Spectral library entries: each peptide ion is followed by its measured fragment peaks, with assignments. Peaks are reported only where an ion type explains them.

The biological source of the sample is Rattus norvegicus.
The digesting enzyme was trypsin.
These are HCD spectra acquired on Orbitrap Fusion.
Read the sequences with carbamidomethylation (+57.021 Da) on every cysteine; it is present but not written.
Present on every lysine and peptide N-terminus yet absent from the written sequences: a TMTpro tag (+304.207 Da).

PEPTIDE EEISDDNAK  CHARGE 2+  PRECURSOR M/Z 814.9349
(305.214, 7158) = whole tag
(406.262, 1730) = a1
(434.257, 7731) = b1
(451.320, 9911) = y1
(522.357, 3863) = y2
(535.304, 1478) = a2
(563.299, 10000) = b2
(636.400, 6585) = y3
(648.389, 1577) = a3
(676.383, 3885) = b3
(751.426, 3597) = y4
(763.415, 1539) = b4
(866.453, 1250) = y5
(878.442, 4407) = b5
(953.486, 4301) = y6
(993.469, 5280) = b6
(1107.512, 2558) = b7
(1178.555, 1619) = b8
(1195.614, 1592) = y8
Probability correct: 99%

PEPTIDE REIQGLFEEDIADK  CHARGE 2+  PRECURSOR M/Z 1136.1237
(305.214, 3125) = whole tag
(451.319, 10000) = y1
(461.315, 1229) = b1
(562.363, 652) = a2
(566.346, 1860) = y2
(573.331, 673) = b2-NH3
(590.358, 950) = b2
(637.383, 2234) = y3
(675.446, 477) = a3
(686.415, 443) = b3-NH3
(750.467, 2667) = y4
(761.396, 1487) = b10^2
(814.474, 508) = b4-NH3
(817.936, 385) = b11^2
(831.500, 600) = b4
(865.495, 481) = y5
(871.496, 433) = b5-NH3
(888.521, 608) = b5
(910.970, 881) = b13^2
(994.538, 518) = y6
(1127.122, 972) = p-H2O^2
(1127.616, 2358) = p-NH3^2
(1277.716, 1114) = b8
(1406.758, 713) = b9
(1504.758, 451) = b10-NH3
(1521.785, 4724) = b10
(1820.934, 3694) = b13
Probability correct: 99%